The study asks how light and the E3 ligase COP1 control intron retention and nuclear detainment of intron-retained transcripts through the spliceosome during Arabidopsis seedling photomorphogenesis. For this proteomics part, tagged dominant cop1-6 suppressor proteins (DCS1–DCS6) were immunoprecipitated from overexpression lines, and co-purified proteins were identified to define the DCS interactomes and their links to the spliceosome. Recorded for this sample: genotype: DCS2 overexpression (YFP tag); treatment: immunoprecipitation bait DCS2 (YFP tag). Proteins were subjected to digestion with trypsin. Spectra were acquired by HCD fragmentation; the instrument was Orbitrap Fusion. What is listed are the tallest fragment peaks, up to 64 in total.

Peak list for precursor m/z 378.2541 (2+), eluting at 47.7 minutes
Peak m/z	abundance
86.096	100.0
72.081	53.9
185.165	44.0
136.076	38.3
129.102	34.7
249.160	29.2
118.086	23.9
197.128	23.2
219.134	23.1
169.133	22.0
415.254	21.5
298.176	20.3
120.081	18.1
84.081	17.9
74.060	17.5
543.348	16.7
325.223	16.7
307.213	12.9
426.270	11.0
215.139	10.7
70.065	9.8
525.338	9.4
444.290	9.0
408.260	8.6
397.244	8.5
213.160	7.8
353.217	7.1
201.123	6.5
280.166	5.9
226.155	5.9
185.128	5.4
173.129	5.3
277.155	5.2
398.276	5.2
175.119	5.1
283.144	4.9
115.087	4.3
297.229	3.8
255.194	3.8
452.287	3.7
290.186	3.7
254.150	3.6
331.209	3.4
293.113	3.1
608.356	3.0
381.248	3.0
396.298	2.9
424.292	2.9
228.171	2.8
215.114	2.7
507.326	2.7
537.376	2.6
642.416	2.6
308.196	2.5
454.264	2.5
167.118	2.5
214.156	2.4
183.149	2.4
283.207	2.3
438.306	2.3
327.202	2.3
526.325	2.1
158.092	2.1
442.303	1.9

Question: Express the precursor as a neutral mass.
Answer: 754.494 Da = 2 × (m/z − 1.00728).

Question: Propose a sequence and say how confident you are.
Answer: LVKPVSL
Confidence in the match: 95%

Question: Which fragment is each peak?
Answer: {"70.065": "immonium P", "72.081": "immonium V", "84.081": "immonium K-NH3", "86.096": "immonium L/I", "169.133": "int PV-CO", "185.165": "a2", "197.128": "int PV", "201.123": "y2-H2O", "213.160": "b2", "219.134": "y2", "226.155": "int KP", "228.171": "int VK", "325.223": "int VKP", "397.244": "y4-H2O", "415.254": "y4", "424.292": "int VKPV", "438.306": "b4", "525.338": "y5-H2O", "526.325": "y5-NH3", "537.376": "b5", "543.348": "y5", "642.416": "y6"}